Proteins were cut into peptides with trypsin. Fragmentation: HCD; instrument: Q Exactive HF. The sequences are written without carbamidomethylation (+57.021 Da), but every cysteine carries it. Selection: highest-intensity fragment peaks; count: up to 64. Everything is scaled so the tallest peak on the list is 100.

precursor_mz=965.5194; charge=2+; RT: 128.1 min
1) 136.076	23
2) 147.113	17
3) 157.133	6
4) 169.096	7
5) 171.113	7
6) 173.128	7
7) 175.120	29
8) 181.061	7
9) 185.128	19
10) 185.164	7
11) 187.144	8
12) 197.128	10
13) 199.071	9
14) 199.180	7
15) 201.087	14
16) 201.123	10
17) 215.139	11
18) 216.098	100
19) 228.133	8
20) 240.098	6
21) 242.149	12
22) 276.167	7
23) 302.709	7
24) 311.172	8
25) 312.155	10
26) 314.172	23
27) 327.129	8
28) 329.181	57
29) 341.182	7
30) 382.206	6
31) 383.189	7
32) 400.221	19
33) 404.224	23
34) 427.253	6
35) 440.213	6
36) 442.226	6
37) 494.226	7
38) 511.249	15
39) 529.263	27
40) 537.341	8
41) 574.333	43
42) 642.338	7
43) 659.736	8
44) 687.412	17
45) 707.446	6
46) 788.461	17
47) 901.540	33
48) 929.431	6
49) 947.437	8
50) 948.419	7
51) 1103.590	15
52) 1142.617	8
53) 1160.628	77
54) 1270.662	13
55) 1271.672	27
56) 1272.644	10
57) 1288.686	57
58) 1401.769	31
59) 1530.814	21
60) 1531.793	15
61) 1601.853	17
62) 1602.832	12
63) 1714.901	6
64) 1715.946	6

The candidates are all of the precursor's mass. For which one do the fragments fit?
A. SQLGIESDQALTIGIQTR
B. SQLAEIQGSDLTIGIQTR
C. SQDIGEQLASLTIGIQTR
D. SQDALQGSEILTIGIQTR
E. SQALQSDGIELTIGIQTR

Option: B; peptide: SQLAEIQGSDLTIGIQTR. b and y ions with a match: 11 for A, 18 for B, 9 for C, 9 for D and 11 for E.

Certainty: secure
Identified fragments:
157.13  int LA-CO
171.11  int IG
175.12  y1
185.13  int LA
187.14  int LT-CO
197.13  int LT-H2O
199.07  b2-NH3
201.09  int AE
215.14  int LT
216.10  b2
242.15  int QL
276.17  y2
311.17  b3-H2O
312.16  b3-NH3
314.17  int LAE
329.18  b3
382.21  b4-H2O
383.19  b4-NH3
400.22  b4
404.22  y3
427.25  int LAEI
511.25  b5-H2O
529.26  b5
574.33  y5
642.34  b6
687.41  y6
788.46  y7
901.54  y8
1103.59  y10
1142.62  y11-H2O
1160.63  y11
1270.66  y12-H2O
1271.67  y12-NH3
1288.69  y12
1401.77  y13
1530.81  y14
1601.85  y15